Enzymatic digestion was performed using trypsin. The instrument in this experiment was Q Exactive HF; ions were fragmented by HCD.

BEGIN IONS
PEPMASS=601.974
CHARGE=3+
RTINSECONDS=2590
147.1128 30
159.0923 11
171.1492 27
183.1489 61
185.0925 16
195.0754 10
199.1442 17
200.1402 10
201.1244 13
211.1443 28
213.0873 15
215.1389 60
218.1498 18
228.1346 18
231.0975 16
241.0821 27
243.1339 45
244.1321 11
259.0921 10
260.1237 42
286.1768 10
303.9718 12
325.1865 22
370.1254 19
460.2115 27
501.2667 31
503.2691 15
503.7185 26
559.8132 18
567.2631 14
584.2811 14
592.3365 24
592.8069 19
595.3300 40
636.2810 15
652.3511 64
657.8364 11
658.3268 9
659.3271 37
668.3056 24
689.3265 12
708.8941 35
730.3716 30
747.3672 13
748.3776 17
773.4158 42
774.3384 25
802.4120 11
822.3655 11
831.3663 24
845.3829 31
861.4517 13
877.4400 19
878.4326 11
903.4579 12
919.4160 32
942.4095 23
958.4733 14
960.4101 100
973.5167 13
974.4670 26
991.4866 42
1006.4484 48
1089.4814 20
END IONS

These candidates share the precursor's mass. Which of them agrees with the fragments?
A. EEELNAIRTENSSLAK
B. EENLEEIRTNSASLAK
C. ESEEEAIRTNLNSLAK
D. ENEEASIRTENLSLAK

A, i.e. EEELNAIRTENSSLAK. Matched b and y ions: 10 for A, 5 for B, 2 for C and 2 for D.

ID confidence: 99%
Annotation: y1 at 147.11, y2-H2O at 200.14, y2-NH3 at 201.12, y2 at 218.15, a2 at 231.10, b2-H2O at 241.08, b2 at 259.09, b3-H2O at 370.13, y9++ at 503.27, y10++ at 559.81, b10-H2O++ at 584.28, y11++ at 595.33, y12++ at 652.35, y13++ at 708.89, y7-H2O at 730.37, y7 at 748.38, y14++ at 773.42
Apparently also in the isolation window: VVSPWSSEDAK [z=2] - b2 at 199.14, b3 at 286.18, y6 at 636.28, y7 at 822.37, y8 at 919.42, y9 at 1006.45